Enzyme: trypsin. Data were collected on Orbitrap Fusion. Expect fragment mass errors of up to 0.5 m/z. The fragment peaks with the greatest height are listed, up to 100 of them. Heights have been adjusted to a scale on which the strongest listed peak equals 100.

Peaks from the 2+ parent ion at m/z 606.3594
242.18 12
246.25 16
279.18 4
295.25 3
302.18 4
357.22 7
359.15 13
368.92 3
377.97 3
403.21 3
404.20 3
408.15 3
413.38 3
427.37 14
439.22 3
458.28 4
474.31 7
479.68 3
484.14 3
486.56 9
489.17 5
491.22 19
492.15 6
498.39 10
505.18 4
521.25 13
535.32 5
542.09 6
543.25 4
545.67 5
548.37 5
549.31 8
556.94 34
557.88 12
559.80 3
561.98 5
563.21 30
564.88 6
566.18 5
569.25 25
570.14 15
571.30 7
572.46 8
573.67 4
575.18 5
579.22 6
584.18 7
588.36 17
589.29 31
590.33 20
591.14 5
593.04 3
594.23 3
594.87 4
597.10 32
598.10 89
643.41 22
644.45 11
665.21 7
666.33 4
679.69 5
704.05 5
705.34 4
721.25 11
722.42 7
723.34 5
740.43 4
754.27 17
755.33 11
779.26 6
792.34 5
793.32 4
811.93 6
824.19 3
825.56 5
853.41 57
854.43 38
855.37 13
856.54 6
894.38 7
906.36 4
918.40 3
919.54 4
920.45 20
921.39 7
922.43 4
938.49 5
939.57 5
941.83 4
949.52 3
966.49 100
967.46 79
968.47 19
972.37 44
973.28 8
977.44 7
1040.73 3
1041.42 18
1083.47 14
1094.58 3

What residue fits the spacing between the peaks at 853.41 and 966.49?
The match is leucine or isoleucine (L/I): gap 113.08, residue mass 113.08.

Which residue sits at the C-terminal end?
Valine, symbol V.

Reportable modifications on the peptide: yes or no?
None.

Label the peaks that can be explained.
y2 = 246.25, b3 = 357.22, y3 = 359.15, b8²⁺ = 427.37, y4 = 458.28, b5 = 569.25, p-H2O²⁺ = 597.10, y6 = 643.41, y6 M+1 = 644.45, y7-H2O = 740.43, b7 = 754.27, b7 M+1 = 755.33, b8 = 853.41, b8 M+1 = 854.43, b9-NH3 = 949.52, b9 = 966.49, b10 = 1094.58

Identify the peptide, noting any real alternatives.
1) RVTPDGQVIKV | 0.99

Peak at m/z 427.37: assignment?
The ion observed at m/z 427.37 is b8²⁺. It represents the first 8 residues (RVTPDGQV), charge 2+.

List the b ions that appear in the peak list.
b3, b5, b7, b8, b9 and b10.